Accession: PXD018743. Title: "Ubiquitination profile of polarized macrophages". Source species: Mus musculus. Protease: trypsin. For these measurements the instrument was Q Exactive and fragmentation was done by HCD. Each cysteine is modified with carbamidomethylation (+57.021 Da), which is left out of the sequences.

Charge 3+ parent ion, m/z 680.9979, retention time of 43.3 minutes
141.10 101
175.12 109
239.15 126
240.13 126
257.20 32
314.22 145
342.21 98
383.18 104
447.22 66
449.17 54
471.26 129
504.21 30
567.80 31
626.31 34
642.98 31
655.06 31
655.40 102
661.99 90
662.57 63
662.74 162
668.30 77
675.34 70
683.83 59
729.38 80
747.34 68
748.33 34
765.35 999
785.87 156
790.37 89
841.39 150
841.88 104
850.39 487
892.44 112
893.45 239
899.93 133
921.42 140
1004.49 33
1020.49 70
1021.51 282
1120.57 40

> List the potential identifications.
K[GG]VEGFDMVQKPSNYER
Probability correct: 99%
Lower-ranked matches: none close

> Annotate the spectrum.
175.12: y(1)
668.30: y(5)
765.35: y(6)
383.18: y(6)++
893.45: y(7)
447.22: y(7)++
1021.51: y(8)
1120.57: y(9)
626.31: y(10)++
683.83: y(11)++
785.87: y(13)++
850.39: y(14)++
899.93: y(15)++
342.21: b(2)
471.26: b(3)
675.34: b(5)
790.37: b(6)
921.42: b(7)
1020.49: b(8)
747.34: y(6)-H2O
748.33: y(6)-NH3
1004.49: y(8)-NH3
841.39: y(14)-H2O++
841.88: y(14)-NH3++
314.22: a(2)
449.17: int EGFD

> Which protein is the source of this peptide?
Perilipin-2 (Plin2, P43883), residues 202 to 217.

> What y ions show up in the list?
y1, y5, y6, y7, y8, y9, y10, y11, y13, y14 and y15.

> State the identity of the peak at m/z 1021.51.
The peak at m/z 1021.51 is assigned to y(8), which represents the last 8 residues (QKPSNYER), charge 1+.

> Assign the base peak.
m/z 765.35 = y(6); the last 6 residues (PSNYER), charge 1+.